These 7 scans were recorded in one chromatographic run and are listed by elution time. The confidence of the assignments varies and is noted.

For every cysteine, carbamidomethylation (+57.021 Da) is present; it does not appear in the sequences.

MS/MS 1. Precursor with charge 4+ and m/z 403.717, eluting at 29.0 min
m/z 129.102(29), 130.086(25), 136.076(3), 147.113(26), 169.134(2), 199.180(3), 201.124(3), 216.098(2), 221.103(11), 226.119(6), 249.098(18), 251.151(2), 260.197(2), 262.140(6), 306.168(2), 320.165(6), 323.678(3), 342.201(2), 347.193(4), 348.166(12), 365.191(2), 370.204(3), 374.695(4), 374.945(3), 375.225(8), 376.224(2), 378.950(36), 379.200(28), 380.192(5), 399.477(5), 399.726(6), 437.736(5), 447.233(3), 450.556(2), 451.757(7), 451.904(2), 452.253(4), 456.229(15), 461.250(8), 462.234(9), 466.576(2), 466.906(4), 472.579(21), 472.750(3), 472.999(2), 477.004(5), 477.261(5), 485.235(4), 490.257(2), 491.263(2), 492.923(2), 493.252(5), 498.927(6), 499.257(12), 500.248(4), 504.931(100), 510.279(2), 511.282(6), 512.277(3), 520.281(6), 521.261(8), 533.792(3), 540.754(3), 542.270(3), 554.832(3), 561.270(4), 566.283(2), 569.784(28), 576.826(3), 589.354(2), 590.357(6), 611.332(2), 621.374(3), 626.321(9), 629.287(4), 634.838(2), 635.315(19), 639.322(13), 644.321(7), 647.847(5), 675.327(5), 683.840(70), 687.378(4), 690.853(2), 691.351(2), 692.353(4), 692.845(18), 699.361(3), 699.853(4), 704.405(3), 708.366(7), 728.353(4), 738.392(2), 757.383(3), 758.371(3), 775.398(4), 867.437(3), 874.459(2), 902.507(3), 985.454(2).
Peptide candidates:
  VPQRAGEVERDLDK (99%)
Modifications: none | Calculated monoisotopic mass: 1610.8376 Da | Stretches of unproven order: Q3-R4, A5-E7
What each peak is: y13+++ (504.931), y13++++ (378.950), y1-H2O+ (129.102), y6-H2O++ (379.200), y1+ (147.113), y1-NH3+ (130.086), y12+++ (472.579), PQRAGE internal (639.322), y3+ (375.225), y12++ (708.366), y2+ (262.140), y8-H2O++ (493.252), y7++ (437.736), y6+ (775.398), y12-NH3++ (699.853), VERD internal (500.248), y5++ (323.678), y6-H2O+ (757.383), y6-NH3+ (758.371), y12-H2O++ (699.361), PQRAG internal (510.279), b7+ (738.392), y10++ (566.283), y7+ (874.459), y4+ (490.257), a2+ (169.134)

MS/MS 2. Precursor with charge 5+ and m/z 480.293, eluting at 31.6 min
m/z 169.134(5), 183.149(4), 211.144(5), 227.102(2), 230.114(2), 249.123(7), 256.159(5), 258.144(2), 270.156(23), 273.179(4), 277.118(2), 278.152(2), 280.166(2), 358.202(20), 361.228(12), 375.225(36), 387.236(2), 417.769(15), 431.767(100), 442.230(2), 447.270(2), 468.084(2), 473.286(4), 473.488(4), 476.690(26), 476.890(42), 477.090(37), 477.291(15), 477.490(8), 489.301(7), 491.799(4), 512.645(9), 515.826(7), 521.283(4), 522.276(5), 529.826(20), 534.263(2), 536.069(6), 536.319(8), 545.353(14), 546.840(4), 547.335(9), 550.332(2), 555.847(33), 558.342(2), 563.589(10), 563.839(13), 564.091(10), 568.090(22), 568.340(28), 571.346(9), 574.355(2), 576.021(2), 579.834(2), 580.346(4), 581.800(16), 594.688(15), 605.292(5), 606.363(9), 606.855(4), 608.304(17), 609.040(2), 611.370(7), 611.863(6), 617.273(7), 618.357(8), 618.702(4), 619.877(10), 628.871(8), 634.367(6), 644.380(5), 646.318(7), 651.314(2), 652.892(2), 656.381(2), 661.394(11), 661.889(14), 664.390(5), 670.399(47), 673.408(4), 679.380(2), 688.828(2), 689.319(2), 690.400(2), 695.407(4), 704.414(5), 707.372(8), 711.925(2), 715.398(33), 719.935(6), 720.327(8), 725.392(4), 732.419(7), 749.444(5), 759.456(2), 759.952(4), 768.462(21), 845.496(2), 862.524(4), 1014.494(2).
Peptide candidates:
  RRPEPIIPVTQPRLAGAGGRKK (99%)
Modifications: none | Calculated monoisotopic mass: 2396.4241 Da | Stretches of unproven order: R1-E4, P5-I6, P12-A15, R20-K22
What each peak is: b7++ (431.767), y13++ (670.399), precursor-NH3^5 (476.890), precursor-NH3^5 isotope (477.090), b6++ (375.225), y11++ (555.847), precursor-H2O^5 (476.690), b4++ (270.156), y15++ (768.462), b9++ (529.826), b16+++ (594.688), precursor-NH3^5 2nd isotope (477.291), y5+ (545.353), y13-NH3++ (661.889), y13-H2O++ (661.394), y12++ (619.877), b10-H2O++ (571.346), y11-NH3++ (547.335), y15+++ (512.645), precursor-NH3^5 3rd isotope (477.490), b6-NH3+ (732.419), y12-NH3++ (611.370), y14++ (719.935), PI internal (211.144), b4-NH3+ (522.276), b6+ (749.444), b11++ (644.380), y7+ (673.408), b7+ (862.524), y15-NH3++ (759.952), b10++ (580.346), PI-CO internal (183.149), y5++ (273.179), b10+++ (387.236), TQ internal (230.114), b19+++ (656.381), PE internal (227.102), y13+++ (447.270), y15-H2O++ (759.456), y16+++ (550.332), b7-NH3+ (845.496)

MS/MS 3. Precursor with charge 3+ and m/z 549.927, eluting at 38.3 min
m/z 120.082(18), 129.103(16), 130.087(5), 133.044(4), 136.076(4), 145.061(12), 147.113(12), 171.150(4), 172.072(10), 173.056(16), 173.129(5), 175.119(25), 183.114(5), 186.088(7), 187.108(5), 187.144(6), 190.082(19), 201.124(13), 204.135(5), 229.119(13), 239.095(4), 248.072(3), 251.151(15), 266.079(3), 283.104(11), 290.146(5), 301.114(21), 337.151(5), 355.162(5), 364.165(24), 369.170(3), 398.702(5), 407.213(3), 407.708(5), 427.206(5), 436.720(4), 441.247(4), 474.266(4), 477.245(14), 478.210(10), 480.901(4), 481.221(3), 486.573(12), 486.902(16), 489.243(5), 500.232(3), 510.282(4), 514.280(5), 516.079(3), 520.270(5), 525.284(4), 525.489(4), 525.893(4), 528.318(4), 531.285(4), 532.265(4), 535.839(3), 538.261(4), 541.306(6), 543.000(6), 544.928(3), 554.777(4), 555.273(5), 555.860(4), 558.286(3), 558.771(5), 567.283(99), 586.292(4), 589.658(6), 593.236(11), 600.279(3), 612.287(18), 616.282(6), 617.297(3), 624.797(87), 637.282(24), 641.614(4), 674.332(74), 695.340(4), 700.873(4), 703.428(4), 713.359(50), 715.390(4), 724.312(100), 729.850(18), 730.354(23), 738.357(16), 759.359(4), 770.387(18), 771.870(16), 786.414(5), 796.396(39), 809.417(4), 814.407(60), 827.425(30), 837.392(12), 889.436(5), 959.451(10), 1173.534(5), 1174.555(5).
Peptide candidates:
  DGQVDARFFGQHDR (99%)
Modifications: none | Calculated monoisotopic mass: 1646.7550 Da | Stretches of unproven order: D1-G2, A6-F8, G10-Q11
What each peak is: y9++ (567.283), y10++ (624.797), y11++ (674.332), y1+ (175.119), y12-NH3++ isotope (730.354), b3+ (301.114), y12-NH3++ (729.850), y5+ (612.287), Imm-F (120.082), b2+ (173.056), y12++ (738.357), a2+ (145.061), b3-H2O+ (283.104), y10-NH3++ (616.282), y9-NH3++ (558.771), y2+ (290.146), y3+ (427.206), y6+ (759.359), y9-H2O++ (558.286)

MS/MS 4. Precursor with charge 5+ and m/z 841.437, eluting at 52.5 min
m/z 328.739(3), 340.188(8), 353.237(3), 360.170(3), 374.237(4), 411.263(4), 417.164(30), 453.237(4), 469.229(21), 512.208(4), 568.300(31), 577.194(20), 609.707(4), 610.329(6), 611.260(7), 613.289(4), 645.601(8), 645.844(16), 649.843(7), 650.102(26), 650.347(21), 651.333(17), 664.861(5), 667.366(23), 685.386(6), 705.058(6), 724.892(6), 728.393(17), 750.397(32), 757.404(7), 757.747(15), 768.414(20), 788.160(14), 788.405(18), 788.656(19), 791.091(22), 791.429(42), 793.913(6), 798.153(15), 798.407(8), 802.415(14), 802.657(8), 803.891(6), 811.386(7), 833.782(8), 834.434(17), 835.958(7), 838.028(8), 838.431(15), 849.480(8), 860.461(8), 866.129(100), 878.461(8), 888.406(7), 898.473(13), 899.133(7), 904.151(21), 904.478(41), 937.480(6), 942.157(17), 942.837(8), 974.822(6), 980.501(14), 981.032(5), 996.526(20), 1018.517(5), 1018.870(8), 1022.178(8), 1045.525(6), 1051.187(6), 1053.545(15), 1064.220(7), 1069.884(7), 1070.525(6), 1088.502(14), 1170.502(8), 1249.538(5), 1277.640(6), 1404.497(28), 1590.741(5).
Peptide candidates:
  VPEIEVTVEGPNNNNPQTSAVRTPTQTNGSNVPFKPRGR isolated at M+1 (85%)
Modifications: none | Calculated monoisotopic mass: 4201.1264 Da | Stretches of unproven order: V1-E5, V8-E9, P11-N13, A20-T23, P24-T27, N28-R39
What each peak is: y24+++ (866.129), y22+++ isotope (791.429), y25+++ isotope (904.478), b7-H2O+ (750.397), b5+ (568.300), b6+ (667.366), y22+++ (791.091), PEIE internal (469.229), y25+++ (904.151), b9+ (996.526), b7+ (768.414), y26+++ (942.157), y20+++ (728.393), b10+ (1053.545), b8-H2O+ (849.480), y23+++ (833.782), PEI internal (340.188), y16++ (878.461), y21+++ (757.404), y12++ (664.861)

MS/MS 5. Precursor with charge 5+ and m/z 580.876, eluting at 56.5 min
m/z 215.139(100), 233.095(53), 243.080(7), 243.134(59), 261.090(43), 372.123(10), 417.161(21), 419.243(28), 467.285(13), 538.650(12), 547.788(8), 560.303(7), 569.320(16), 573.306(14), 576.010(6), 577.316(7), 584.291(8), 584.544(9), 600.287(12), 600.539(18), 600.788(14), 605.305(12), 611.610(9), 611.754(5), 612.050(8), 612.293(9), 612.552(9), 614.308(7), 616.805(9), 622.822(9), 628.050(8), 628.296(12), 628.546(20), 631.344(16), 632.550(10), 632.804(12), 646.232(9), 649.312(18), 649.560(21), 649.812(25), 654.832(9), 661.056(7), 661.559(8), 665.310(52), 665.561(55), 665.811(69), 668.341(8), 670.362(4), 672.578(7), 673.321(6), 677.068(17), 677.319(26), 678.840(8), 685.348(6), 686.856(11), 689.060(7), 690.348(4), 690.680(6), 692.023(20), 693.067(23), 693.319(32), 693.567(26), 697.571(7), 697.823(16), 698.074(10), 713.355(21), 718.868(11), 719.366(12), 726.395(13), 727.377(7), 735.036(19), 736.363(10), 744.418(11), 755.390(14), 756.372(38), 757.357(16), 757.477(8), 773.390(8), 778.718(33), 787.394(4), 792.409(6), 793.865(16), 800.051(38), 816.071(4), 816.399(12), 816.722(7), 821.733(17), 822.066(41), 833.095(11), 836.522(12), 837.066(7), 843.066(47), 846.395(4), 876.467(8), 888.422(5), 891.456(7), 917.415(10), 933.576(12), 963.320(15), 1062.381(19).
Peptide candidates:
  LEMEMEAARHEHQVM(ox)LMRQDLMR (60%)
  LEMEMEAARHEHQVMLM(ox)RQDLMR (25%)
These differ only in where the modification sits.
What each peak is for the first candidate: a2+ (215.139), b2+ (243.134), y20+++ (843.066), y18+++ (756.372), y19+++ (800.051), y3+ (419.243), y17+++ (713.355), y12-CH4SO++ (755.390), y11++ isotope (719.366), y9++ (605.305), y11++ (718.868), y10++ (654.832), b14++ (846.395), y12++ (787.394)

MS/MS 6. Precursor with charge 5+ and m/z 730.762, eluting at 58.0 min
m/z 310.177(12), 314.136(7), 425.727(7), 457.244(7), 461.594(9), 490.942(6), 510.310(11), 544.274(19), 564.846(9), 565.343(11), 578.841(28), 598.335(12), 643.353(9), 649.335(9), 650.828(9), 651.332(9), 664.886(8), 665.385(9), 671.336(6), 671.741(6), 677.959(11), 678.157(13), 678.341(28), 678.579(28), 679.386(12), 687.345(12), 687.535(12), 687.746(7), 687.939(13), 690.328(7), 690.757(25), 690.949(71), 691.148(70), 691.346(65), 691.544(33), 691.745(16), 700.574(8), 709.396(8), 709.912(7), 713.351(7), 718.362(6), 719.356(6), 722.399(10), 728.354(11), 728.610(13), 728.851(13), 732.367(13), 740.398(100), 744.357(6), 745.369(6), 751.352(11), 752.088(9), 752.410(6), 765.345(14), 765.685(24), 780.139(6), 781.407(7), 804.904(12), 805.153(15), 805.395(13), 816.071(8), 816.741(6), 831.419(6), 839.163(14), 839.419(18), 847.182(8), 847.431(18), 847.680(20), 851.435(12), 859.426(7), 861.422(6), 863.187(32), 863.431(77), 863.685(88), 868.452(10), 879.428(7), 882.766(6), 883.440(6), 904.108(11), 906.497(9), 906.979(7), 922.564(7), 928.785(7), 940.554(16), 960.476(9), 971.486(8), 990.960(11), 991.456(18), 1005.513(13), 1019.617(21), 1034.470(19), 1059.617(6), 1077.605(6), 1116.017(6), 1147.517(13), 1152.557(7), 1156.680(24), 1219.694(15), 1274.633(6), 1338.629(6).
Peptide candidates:
  AEPHVLGRVFIHPESPSTGHYWM(ox)HQPVSFYK (99%)
Modifications: oxidation on M23 | Calculated monoisotopic mass: 3648.7725 Da | Stretches of unproven order: A1-I11, P13-E14, P16-G19, Y30-K31
What each peak is: y6+ (740.398), y19+++ isotope (765.685), y4+ (544.274), y17++ (1034.470), y16++ isotope (991.456), b11+ (1219.694), y19+++ (765.345), y8+ (1005.513), y19++ (1147.517), y7-NH3+ (851.435), y2+ (310.177), y11++ (751.352), y16++ (990.960), y7+ (868.452), y6-H2O+ (722.399), y5+ (643.353), y3+ (457.244), y9+ (1152.557), y7-H2O++ (425.727), y10-CH4SO+ (1274.633), b19+++ (671.336), y10+ (1338.629)

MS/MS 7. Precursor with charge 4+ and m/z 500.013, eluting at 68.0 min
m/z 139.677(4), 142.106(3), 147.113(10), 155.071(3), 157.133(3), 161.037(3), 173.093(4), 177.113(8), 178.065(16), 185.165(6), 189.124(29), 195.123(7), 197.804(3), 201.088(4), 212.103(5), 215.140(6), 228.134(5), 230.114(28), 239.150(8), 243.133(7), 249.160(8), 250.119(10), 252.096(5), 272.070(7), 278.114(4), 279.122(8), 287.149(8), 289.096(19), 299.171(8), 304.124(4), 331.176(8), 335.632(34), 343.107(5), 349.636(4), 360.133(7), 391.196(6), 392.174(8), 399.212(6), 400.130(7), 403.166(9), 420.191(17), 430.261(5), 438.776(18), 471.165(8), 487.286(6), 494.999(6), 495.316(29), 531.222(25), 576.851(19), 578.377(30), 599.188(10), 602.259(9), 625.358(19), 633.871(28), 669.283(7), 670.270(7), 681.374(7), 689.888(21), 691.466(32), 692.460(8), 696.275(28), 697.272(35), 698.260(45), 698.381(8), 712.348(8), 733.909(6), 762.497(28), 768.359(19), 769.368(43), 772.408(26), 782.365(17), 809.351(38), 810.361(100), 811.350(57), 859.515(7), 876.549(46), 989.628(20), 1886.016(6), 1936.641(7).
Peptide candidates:
  IECQAENYLNALFRKK (99%)
Modifications: only the fixed ones | Calculated monoisotopic mass: 1996.0200 Da | Stretches of unproven order: I1-E2, F13-K15
What each peak is: y7+ (876.549), y5+ (691.466), y4+ (578.377), y8++ (495.316), y6+ (762.497), y10++ (633.871), b4+ (531.222), y11-NH3++ (689.888), y8+ (989.628), y10-NH3++ (625.358), y9++ (576.851), y7++ (438.776), y1+ (147.113), b5+ (602.259), b3+ (403.166), LNA internal (299.171), y11++ (698.381), b2+ (243.133), y7-NH3+ (859.515), CQA internal (360.133), NYL internal (391.196), y12++ (733.909), a2+ (215.140), y7-NH3++ (430.261)

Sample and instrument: The sample was taken from Homo sapiens. Experimental condition: strain: U2OS; treatment: hydroxyurea; time: 24 h; extract: His10-SUMO-2 conjugate purification (denaturing). enzyme=trypsin. Spectra were acquired by HCD fragmentation.